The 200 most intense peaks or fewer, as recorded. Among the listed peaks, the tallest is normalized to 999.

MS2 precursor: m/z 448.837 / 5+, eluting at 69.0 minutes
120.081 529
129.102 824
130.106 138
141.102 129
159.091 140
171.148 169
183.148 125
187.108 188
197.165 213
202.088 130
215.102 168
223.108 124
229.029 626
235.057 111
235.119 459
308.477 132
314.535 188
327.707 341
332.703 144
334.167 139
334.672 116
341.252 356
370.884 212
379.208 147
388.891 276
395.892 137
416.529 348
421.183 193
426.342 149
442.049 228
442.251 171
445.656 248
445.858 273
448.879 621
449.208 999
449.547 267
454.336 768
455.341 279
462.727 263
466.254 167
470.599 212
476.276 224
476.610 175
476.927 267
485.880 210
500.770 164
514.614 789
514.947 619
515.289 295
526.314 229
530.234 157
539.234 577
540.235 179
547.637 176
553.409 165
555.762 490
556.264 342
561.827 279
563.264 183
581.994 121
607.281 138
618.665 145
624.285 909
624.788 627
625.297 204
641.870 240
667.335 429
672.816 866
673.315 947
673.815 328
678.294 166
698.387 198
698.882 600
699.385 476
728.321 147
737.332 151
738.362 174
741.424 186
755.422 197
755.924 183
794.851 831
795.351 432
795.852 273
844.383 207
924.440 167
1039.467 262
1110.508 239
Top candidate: KVLLVVDEPHADWAKC[+57.0215]FRG (prob. 99%)
Chemical formula: C102H158N28O27S | Monoisotopic mass: 2239.1572 Da | Share of listed intensity explained: 50% | Bonds covered: 14 of 18 | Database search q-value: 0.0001 | Protein: Synapsin-2 (SYN2, Q92777) | Location: 114-132 | Protein's organism: Homo sapiens | Observed mass: 2239.149 Da | Residues the ladder does not order: K1-L3, F17-G19
Peak annotations: 120.081 immonium F; 159.091 immonium W; 187.108 internal VD-CO; 215.102 internal VD; 235.119 internal PH; 334.167 y5^2; 334.672 y5^2 M+1; 341.252 b3; 379.208 y3; 416.529 y10^3; 421.183 internal PHAD; 426.342 a4; 454.336 b4; 455.341 b4 M+1; 462.727 y7^2; 530.234 y13^3; 539.234 y4; 540.235 y4 M+1; 553.409 b5; 555.762 y9^2; 556.264 y9^2 M+1; 563.264 y14^3; 624.285 y10^2; 624.788 y10^2 M+1; 667.335 y5; 672.816 y11^2; 673.315 y11^2 M+1; 673.815 y11^2 M+2; 678.294 internal PHADWA; 728.321 y12-H2O^2; 737.332 y12^2; 738.362 y6; 794.851 y13^2; 795.351 y13^2 M+1; 795.852 y13^2 M+2; 844.383 y14^2; 924.440 y7; 1039.467 y8; 1110.508 y9

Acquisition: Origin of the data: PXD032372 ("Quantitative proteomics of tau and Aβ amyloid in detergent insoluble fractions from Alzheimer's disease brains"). organism=Homo sapiens. Sample details: material: frontal cortex; clinical group: Alzheimer's disease. Proteolytic enzyme: Lys-N. The peptide ions were fragmented by HCD; the mass spectrometer was Orbitrap Eclipse.